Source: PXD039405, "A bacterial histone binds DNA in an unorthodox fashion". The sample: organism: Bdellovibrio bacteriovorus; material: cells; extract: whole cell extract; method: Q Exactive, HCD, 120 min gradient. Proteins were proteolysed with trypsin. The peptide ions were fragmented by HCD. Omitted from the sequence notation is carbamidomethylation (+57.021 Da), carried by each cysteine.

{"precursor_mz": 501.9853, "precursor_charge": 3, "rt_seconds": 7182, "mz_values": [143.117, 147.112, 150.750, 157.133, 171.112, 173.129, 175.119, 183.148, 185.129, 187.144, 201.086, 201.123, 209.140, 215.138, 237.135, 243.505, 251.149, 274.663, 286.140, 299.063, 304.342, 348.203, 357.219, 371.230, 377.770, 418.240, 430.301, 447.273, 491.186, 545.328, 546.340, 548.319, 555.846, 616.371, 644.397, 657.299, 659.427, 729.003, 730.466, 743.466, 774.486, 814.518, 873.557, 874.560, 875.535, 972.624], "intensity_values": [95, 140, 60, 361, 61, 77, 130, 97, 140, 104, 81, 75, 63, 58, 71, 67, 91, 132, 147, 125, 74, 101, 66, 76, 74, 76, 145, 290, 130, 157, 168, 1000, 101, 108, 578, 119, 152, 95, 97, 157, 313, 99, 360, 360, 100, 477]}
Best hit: LAPLHVVIIPIYR
ID confidence: 0.70
Other contenders: IAPLHVVIIPIYR (confidence 0.25)
I/L variants: identical fragment masses.
Neutral mass: 1502.934 Da
Peaks accounted for (best match): 157.13 a2; 175.12 y1; 185.13 b2; 274.66 y4 2+; 348.20 int. PLH; 447.27 int. PLHV; 546.34 int. PLHVV; 548.32 y4; 659.43 int. PLHVVI; 730.47 b7; 774.49 y6; 873.56 y7; 874.56 y7 isotope; 972.62 y8